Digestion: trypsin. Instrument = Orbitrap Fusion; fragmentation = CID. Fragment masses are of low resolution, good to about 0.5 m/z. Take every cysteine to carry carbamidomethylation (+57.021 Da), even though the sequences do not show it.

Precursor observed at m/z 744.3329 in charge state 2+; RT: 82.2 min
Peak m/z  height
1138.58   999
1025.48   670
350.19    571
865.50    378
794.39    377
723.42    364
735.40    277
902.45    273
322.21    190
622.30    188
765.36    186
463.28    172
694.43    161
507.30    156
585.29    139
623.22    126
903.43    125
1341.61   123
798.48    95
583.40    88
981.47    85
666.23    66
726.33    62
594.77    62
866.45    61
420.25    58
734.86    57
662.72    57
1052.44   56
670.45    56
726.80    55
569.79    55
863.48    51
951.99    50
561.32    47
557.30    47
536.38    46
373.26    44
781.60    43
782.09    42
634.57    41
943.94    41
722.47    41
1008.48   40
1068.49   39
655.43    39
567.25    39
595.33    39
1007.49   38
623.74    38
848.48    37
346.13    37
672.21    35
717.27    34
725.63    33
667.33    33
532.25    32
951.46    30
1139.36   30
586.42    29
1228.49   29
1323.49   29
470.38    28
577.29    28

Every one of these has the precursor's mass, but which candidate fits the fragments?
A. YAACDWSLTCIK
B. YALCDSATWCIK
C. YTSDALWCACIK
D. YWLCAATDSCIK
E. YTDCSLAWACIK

Choose D, YWLCAATDSCIK. Matches (b and y ions) = 6 for A, 8 for B, 5 for C, 19 for D and 5 for E.

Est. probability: 99%
Assignments:
| m/z | ion |
|---|---|
| 322.21 | a2+ |
| 350.19 | b2+ |
| 420.25 | y3+ |
| 463.28 | b3+ |
| 507.30 | y4+ |
| 569.79 | y10++ |
| 595.33 | a4+ |
| 622.30 | y5+ |
| 694.43 | b5+ |
| 723.42 | y6+ |
| 735.40 | precursor-H2O++ |
| 765.36 | b6+ |
| 794.39 | y7+ |
| 865.50 | y8+ |
| 866.45 | b7+ |
| 981.47 | b8+ |
| 1007.49 | y9-H2O+ |
| 1008.48 | y9-NH3+ |
| 1025.48 | y9+ |
| 1068.49 | b9+ |
| 1138.58 | y10+ |
| 1228.49 | b10+ |
| 1341.61 | b11+ |